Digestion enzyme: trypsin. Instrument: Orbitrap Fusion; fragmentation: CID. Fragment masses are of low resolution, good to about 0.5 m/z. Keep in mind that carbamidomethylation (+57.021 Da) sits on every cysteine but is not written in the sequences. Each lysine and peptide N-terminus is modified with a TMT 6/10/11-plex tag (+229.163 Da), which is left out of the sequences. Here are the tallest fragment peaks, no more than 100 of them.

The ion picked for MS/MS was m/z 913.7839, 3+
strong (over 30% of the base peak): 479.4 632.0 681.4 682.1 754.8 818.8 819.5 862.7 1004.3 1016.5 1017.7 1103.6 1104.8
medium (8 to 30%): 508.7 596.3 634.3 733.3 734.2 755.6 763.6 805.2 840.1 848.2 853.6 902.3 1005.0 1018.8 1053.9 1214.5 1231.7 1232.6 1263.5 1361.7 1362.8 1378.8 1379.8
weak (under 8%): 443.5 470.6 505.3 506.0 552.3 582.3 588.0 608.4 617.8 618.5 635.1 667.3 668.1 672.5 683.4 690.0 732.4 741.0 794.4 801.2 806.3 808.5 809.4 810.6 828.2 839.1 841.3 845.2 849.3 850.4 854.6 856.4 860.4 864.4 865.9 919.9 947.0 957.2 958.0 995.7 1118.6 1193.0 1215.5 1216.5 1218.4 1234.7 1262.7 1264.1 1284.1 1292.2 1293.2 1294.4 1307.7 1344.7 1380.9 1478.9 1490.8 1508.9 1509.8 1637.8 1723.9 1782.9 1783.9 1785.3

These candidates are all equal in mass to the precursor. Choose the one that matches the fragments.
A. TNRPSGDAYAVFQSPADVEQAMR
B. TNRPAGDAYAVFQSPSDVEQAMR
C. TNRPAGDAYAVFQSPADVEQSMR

It's A: TNRPSGDAYAVFQSPADVEQAMR. Matches (b and y ions) = 29 for A, 12 for B and 6 for C.

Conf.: confident, 99%
What each peak is: 479.4 (b7++) | 505.3 (y4+) | 508.7 (y9++) | 596.3 (b9++) | 632.0 (b10++) | 634.3 (y5+) | 681.4 (b11++) | 690.0 (y12++) | 733.3 (y6+) | 734.2 (y6+ M+1) | 754.8 (b12++) | 818.8 (b13++) | 848.2 (y7+) | 849.3 (y7+ M+1) | 853.6 (b14-H2O++) | 856.4 (y15++) | 862.7 (b14++) | 902.3 (b15-H2O++ or y8-NH3+) | 1004.3 (b17++) | 1016.5 (y9+) | 1017.7 (y9+ M+1) | 1053.9 (b18++) | 1103.6 (y10+) | 1214.5 (y11-NH3+) | 1215.5 (y11-NH3+ M+1) | 1231.7 (y11+) | 1232.6 (y11+ M+1) | 1262.7 (b10+) | 1361.7 (b11+) | 1362.8 (b11+ M+1) | 1378.8 (y12+) | 1379.8 (y12+ M+1) | 1490.8 (b12-H2O+) | 1508.9 (b12+) | 1509.8 (b12+ M+1) | 1723.9 (b14+) | 1782.9 (y16+) | 1783.9 (y16+ M+1)